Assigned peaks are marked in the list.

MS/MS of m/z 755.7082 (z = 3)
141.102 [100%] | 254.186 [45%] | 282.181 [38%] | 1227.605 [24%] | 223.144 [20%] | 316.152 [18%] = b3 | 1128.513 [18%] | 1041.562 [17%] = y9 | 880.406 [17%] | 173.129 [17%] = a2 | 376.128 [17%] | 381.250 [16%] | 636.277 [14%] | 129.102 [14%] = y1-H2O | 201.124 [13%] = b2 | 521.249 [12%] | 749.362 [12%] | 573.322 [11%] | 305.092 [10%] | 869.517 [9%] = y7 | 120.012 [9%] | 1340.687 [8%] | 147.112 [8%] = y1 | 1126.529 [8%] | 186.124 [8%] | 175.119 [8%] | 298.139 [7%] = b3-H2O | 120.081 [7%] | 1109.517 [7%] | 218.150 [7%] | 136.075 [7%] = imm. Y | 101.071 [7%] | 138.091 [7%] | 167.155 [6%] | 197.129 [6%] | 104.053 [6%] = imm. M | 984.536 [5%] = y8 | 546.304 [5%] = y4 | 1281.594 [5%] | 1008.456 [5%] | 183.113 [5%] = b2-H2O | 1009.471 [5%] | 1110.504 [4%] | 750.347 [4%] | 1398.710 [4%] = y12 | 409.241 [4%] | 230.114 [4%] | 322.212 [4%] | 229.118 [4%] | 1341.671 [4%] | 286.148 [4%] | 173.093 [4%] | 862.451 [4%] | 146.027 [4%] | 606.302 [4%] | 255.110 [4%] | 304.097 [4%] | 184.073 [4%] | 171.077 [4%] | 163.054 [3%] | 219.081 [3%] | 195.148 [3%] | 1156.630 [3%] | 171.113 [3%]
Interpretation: LSDMGYTVEDLGDIPINREK (confidence 90%)
Mods: none; Elemental formula: C97H157N25O35S; Calculated monoisotopic mass: 2264.0995 Da; Mass error: +1.5 ppm; From protein: Arginase (rocF, P39138); Neutral mass: 2264.103 Da; Residues the ladder does not order: L1-S2, M4-V8, E9-L11, I14-I16, N17-E19

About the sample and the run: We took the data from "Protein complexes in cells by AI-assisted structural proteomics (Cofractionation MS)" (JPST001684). The sample comes from Bacillus subtilis subsp. subtilis str. 168. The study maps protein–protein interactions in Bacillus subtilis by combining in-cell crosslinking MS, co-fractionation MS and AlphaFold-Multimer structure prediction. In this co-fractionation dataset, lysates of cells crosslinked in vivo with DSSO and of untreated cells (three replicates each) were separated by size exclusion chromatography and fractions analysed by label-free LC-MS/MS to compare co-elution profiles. Peptides were produced with trypsin as the protease. Recorded on Q Exactive.